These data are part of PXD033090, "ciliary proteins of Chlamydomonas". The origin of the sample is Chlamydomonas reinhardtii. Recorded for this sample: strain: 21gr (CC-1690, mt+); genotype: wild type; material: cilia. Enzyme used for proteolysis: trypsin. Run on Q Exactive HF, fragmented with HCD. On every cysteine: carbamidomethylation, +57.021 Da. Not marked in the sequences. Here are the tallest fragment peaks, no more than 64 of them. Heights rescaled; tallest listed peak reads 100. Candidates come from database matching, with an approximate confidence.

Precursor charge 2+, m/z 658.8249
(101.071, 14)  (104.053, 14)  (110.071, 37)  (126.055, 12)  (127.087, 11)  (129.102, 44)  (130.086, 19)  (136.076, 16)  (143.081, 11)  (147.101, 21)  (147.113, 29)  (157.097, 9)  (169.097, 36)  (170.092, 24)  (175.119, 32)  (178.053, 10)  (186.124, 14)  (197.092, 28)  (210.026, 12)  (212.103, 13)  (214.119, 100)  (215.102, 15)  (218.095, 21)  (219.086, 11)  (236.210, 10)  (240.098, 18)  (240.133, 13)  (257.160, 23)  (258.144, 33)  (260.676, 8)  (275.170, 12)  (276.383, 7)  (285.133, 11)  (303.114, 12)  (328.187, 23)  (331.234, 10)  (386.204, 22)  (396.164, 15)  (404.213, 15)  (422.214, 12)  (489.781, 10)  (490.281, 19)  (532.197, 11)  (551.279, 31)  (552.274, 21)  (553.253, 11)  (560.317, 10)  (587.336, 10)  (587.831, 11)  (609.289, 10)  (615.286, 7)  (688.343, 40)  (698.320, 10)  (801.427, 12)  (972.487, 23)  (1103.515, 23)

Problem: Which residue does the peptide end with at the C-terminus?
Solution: Residue: lysine (K).

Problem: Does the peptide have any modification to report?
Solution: None.

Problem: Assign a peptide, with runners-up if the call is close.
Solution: {"VNMGNIHFEQK": "very strong"}

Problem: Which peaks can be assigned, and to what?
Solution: 147.113 is y1, 275.170 is y2, 404.213 is y3, 551.279 is y4, 688.343 is y5, 801.427 is y6, 972.487 is y8, 1103.515 is y9, 552.274 is y9^2, 609.289 is y10^2, 214.119 is b2, 129.102 is y1-H2O, 130.086 is y1-NH3, 257.160 is y2-H2O, 258.144 is y2-NH3, 386.204 is y3-H2O, 197.092 is b2-NH3, 186.124 is a2, 285.133 is internal HF, 303.114 is internal NMG, 422.214 is internal GNIH, 101.071 is imm Q, 104.053 is imm M, 110.071 is imm H

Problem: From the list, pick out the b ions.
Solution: b2.

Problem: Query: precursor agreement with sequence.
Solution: The expected m/z is 658.8244, making the error +0.7 ppm.